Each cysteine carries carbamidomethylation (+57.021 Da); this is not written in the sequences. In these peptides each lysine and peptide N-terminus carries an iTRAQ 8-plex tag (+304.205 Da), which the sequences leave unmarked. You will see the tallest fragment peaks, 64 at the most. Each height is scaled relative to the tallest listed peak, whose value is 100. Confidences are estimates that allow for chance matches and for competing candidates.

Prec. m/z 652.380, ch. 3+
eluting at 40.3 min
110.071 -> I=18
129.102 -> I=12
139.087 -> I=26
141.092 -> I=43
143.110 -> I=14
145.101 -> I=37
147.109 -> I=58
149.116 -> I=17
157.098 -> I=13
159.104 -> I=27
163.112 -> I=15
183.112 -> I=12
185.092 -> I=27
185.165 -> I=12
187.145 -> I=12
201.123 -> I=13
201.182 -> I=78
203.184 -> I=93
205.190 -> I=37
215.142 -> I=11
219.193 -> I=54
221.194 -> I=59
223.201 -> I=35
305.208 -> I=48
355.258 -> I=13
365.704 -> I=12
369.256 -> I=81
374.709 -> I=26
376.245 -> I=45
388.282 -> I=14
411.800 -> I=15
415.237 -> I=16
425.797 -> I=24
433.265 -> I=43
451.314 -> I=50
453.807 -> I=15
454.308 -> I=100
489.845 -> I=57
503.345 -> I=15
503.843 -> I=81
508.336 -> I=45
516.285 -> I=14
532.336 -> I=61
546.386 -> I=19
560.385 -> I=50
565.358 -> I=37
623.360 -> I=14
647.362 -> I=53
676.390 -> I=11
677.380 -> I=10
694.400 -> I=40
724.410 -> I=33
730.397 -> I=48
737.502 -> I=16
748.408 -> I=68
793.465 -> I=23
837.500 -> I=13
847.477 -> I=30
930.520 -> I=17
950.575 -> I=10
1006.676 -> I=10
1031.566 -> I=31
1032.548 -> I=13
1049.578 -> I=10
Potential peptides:
1. AGVN[Deamidated]TVTTLVENK - 0.99
Chemical formula: C71[13C]14H147N21[15N]2O28; Explained intensity: 31%; Bonds covered: 11 of 12; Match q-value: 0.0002; Residues the ladder does not order: none
Assignments: 451.314 is y1 | 565.358 is y2 | 694.400 is y3 | 793.465 is y4 | 376.245 is b1 | 433.265 is b2 | 532.336 is b3 | 647.362 is b4 | 748.408 is b5 | 847.477 is b6 | 1049.578 is b8 | 676.390 is y3-H2O | 677.380 is y3-NH3 | 730.397 is b5-H2O | 930.520 is b7-H2O | 1031.566 is b8-H2O | 1032.548 is b8-NH3 | 305.208 is tag ion

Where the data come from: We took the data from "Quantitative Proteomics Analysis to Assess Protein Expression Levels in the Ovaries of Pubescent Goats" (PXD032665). The biological source of the sample is Capra hircus. Sample details: strain: Anhui white goat; material: ovary; itraq mix: prepubertal and pubertal ovaries. The enzyme used for digestion was trypsin. MS used: Q Exactive HF.